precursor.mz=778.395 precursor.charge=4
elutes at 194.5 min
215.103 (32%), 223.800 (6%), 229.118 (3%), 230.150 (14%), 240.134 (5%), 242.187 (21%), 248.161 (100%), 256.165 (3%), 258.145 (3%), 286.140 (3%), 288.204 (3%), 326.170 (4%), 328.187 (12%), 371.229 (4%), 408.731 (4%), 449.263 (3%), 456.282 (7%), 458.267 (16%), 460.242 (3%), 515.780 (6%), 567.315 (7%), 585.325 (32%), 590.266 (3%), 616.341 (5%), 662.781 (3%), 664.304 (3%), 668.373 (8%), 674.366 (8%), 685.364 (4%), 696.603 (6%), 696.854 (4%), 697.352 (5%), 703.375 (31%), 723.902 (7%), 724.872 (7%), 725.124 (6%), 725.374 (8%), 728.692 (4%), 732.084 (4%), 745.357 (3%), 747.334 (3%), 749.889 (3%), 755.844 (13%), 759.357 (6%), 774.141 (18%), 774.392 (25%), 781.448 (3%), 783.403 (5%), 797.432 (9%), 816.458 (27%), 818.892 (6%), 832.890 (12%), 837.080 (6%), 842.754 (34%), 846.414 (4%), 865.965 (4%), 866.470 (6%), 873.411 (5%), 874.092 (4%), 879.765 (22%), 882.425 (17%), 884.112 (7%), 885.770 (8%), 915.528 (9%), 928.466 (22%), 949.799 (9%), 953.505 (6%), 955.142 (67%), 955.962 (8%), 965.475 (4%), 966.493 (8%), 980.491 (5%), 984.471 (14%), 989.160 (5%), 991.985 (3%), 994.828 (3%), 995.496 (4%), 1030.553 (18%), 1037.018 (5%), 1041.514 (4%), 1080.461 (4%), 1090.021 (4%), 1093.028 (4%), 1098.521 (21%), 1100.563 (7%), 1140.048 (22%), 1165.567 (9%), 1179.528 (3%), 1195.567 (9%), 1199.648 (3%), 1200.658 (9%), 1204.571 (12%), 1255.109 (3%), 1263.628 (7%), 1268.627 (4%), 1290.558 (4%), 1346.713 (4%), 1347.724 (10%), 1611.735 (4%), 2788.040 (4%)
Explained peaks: 215.10: b2, 229.12: int VE, 230.15: y2-H2O, 240.13: int KE-H2O, 242.19: int LK, 248.16: y2, 258.15: int KE, 286.14: int GID, 326.17: int EPV, 328.19: b3, 371.23: int LKE, 408.73: y7++, 449.26: y8-H2O++, 456.28: b4, 458.27: y8++, 460.24: y4, 515.78: y9++, 567.32: b5-H2O, 585.33: b5, 616.34: y5, 674.37: y12++, 685.36: y6-H2O, 696.60: y23++++, 696.85: y23++++ iso1, 703.38: y6, 723.90: y13++, 724.87: y24++++, 725.12: y24++++ iso1, 725.37: y24++++ iso2, 759.36: b12++, 774.14: prec-NH3++++, 774.39: prec-NH3++++ iso1, 781.45: b7, 797.43: y14++, 816.46: y7, 832.89: b13++, 842.75: y21+++, 865.97: y15++, 866.47: y15++ iso1, 882.43: b14++, 885.77: y22+++, 915.53: y8, 928.47: y23+++, 955.14: b24+++, 955.96: b15++, 984.47: b16++, 1030.55: y9, 1037.02: y17++, 1090.02: b18-NH3++, 1098.52: b18++, 1165.57: y19++, 1200.66: y11, 1255.11: y21-NH3++, 1263.63: y21++, 1347.72: y12
Best candidate: DVLKEPVEQNC[Nethylmaleimide]HFVFGIDVLSRPDTK, 99%
Mods: N-ethylmaleimide on C11 | Monoisotopic mass: 3109.5543 Da | Bonds covered: 19 of 25 | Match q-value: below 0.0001 | Stretches of unproven order: D1-V2, P6-V7, E8-Q9, N10-C11, P23-D24, T25-K26

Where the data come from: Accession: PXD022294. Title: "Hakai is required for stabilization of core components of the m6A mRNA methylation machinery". The sample material stems from Drosophila melanogaster. Sample conditions: strain: S2R+; material: cells; genotype: control knockdown (lacZ dsRNA). The digestion used trypsin. Recorded with HCD fragmentation (instrument: Q Exactive Plus).